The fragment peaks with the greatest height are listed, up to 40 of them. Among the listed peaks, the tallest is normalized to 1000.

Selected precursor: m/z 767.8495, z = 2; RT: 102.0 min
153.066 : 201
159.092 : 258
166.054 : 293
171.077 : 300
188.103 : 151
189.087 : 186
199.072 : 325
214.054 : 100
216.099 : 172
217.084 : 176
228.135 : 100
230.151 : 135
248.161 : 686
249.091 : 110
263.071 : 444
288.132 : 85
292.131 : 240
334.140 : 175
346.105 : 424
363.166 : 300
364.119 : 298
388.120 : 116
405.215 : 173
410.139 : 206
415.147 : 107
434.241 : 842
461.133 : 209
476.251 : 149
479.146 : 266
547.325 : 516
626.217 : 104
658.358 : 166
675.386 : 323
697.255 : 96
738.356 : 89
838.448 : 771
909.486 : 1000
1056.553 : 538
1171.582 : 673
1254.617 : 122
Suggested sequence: N(+0.98)TM(+15.99)DFAYQLWTK
ID confidence: 99%
Mods: deamidation on N1 and oxidation on M3
Theoretical neutral mass: 1533.6810 Da
Precursor mass error: +2.3 ppm
Explained intensity: 86%
Order not fixed by the main ion series: N1-T2, T11-K12
Ion assignments:
153.066 : 201 [unknown]
159.092 : 258 [imm(W)]
166.054 : 293 [unknown]
171.077 : 300 [unknown]
188.103 : 151 [unknown]
189.087 : 186 [a2]
199.072 : 325 [b2-H2O]
214.054 : 100 [unknown]
216.099 : 172 [unknown]
217.084 : 176 [b2]
228.135 : 100 [unknown]
230.151 : 135 [y2-H2O]
248.161 : 686 [y2]
249.091 : 110 [int(TM(+15.99))]
263.071 : 444 [int(M(+15.99)D)]
288.132 : 85 [unknown]
292.131 : 240 [int(YQ)]
334.140 : 175 [int(DFA)]
346.105 : 424 [b3-H2O]
363.166 : 300 [int(AYQ)]
364.119 : 298 [b3]
388.120 : 116 [unknown]
405.215 : 173 [int(YQL)]
410.139 : 206 [int(M(+15.99)DF)]
415.147 : 107 [b4-CH4SO]
434.241 : 842 [y3]
461.133 : 209 [b4-H2O]
476.251 : 149 [int(AYQL)]
479.146 : 266 [b4]
547.325 : 516 [y4]
626.217 : 104 [b5]
658.358 : 166 [y5-NH3]
675.386 : 323 [y5]
697.255 : 96 [b6]
738.356 : 89 [unknown]
838.448 : 771 [y6]
909.486 : 1000 [y7]
1056.553 : 538 [y8]
1171.582 : 673 [y9]
1254.617 : 122 [y10-CH4SO]

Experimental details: The sample material stems from Bombyx mori. Conditions of this sample: material: whole animal; time: pupa, day 3 post-pupation; stage: pupa. Cleaved with trypsin. Instrument: Orbitrap Exploris 480; fragmentation: HCD.